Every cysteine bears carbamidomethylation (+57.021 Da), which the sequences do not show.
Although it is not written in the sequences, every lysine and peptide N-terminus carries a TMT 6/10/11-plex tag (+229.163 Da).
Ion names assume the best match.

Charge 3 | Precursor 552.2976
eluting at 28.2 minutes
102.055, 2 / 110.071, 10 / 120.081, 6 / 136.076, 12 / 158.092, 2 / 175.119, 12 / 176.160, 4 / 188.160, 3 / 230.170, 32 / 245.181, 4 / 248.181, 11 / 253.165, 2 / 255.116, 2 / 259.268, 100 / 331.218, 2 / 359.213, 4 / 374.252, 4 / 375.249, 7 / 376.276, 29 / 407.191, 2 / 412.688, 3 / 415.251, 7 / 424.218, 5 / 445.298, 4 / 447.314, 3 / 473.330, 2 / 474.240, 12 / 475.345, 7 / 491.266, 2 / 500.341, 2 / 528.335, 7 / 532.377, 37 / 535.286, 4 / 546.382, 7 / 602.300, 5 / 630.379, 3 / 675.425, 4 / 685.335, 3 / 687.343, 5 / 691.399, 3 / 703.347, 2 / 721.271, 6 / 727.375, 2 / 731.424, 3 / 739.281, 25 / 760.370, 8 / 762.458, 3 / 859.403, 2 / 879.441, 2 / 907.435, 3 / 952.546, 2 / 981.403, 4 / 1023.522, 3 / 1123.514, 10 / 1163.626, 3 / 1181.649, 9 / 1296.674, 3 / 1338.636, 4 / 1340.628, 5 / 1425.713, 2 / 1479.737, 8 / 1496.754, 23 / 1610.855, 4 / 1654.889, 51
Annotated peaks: [(175.119, "y1 +R"), (532.377, "y2 +K"), (952.546, "y6"), (1181.649, "y8 +QT"), (1296.674, "y9 +D"), (359.213, "b1 +E"), (474.240, "b2 +D"), (602.300, "b3 +Q"), (703.347, "b4 +T"), (760.370, "b5 +G"), (907.435, "b6 +F"), (1123.514, "b8 +TD"), (158.092, "y1-NH3"), (630.379, "y3-NH3"), (731.424, "y4-NH3"), (685.335, "b4-H2O"), (331.218, "a1"), (879.441, "a6"), (1654.889, "precursor"), (407.191, "TGFT internal"), (102.055, "E immonium"), (120.081, "F immonium"), (230.170, "whole tag")]
Likeliest peptide: EDQTGFTDKR
Probability: 99%
Elemental formula: C65[13C]8H117N17[15N]2O24 | Theoretical neutral mass: 1653.8728 Da | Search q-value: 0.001 | Protein match: Uncharacterized protein YpzA (ypzA, O32007) | Protein's organism: Bacillus subtilis

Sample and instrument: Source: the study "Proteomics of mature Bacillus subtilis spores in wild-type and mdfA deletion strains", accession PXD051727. Taxonomy: Bacillus subtilis PY79. The sample: strain: PY79; material: mature spores; extract: high pH reversed-phase peptide fraction; fraction: 2. Peptides were generated by digestion with trypsin. Spectra from Orbitrap Fusion.